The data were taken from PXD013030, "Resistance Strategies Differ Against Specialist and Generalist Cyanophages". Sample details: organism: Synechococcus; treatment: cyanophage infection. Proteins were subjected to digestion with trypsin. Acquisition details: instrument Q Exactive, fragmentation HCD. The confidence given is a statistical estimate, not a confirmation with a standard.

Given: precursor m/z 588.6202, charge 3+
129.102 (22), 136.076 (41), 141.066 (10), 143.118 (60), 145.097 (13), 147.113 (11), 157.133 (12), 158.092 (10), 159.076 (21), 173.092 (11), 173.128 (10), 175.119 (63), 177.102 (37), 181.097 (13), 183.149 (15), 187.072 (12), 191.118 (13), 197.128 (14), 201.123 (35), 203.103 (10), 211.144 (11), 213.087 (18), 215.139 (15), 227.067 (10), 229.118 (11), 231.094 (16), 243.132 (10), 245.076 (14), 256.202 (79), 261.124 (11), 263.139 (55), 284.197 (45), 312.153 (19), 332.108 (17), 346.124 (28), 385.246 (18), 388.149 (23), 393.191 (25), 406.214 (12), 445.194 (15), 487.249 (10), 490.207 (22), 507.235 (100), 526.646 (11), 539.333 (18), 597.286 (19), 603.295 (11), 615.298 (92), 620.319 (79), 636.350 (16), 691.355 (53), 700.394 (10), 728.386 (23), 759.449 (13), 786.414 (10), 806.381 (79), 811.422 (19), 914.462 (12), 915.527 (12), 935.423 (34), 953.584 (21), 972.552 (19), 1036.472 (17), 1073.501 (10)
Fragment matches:
m/z 175.119: y1
m/z 393.191: y3
m/z 507.235: y4
m/z 620.319: y5
m/z 691.355: y6
m/z 806.381: y7
m/z 935.423: y8
m/z 1036.472: y9
m/z 284.197: b2
m/z 385.246: b3
m/z 615.298: b5
m/z 728.386: b6
m/z 1073.501: b9
m/z 158.092: y1-NH3
m/z 490.207: y4-NH3
m/z 603.295: y5-NH3
m/z 597.286: b5-H2O
m/z 811.422: b7-H2O
m/z 143.118: a1
m/z 256.202: a2
m/z 159.076: int. DA-CO
m/z 187.072: int. DA
m/z 197.128: int. LT-H2O
m/z 201.123: int. DI-CO
m/z 215.139: int. LT
m/z 227.067: int. ED-H2O
m/z 229.118: int. DI
m/z 245.076: int. ED
m/z 332.108: int. TDD
m/z 346.124: int. TED
m/z 445.194: int. LTDD
Peptide matches:
- [Carbamidomethyl]-LLTDDITEDALNSMR [0.65]
- something else [0.35]
Precursor neutral mass: 1762.839 Da